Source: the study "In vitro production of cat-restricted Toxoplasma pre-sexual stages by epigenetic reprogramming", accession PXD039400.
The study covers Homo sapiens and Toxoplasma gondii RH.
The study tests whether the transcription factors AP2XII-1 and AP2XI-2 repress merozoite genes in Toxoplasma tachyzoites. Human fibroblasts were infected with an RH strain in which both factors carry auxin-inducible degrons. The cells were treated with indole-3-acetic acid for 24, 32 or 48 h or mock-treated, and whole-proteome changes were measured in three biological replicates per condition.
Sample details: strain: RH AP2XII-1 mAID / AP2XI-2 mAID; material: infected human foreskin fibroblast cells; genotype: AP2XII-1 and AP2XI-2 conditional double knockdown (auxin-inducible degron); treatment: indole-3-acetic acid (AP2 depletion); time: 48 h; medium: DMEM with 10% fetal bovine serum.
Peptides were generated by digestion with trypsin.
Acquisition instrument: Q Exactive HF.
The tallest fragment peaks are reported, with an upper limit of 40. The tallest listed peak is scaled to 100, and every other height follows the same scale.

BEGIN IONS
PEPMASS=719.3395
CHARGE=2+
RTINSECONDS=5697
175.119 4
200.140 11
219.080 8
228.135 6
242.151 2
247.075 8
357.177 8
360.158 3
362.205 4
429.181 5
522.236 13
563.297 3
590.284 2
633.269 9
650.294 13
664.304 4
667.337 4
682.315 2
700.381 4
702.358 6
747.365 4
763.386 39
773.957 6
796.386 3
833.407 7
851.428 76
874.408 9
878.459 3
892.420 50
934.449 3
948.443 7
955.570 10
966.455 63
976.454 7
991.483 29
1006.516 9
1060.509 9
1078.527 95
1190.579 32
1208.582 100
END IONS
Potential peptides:
1. DMLSVELQC(+57.02)SGAK: 99%
Formula: C58H100N16O22S2
Monoisotopic mass: 1436.6640 Da
Precursor error: +0.3 ppm
Intensity explained: 45%
Cleavages seen: 8 of 12
Protein match: SRS19C (BN1205_042280, B9QQ21)
Organism: Toxoplasma gondii
Stretches of unproven order: D1-M2, S10-K13
Assigned peaks: y4 (362.205) | y5 (522.236) | y6 (650.294) | y7 (763.386) | y8 (892.420) | y9 (991.483) | y10 (1078.527) | b2 (247.075) | b3 (360.158) | y2-H2O (200.140) | y6-NH3 (633.269) | y8-H2O (874.408) | y10-H2O (1060.509) | b4-H2O (429.181) | a2 (219.080) | LQ internal (242.151)
Apparently also in the isolation window: NIEIDSPYEISR [z=2] - y1 (175.119) | b2 (228.135) | b3 (357.177) | y7 (851.428) | y8 (966.455) | y10 (1208.582)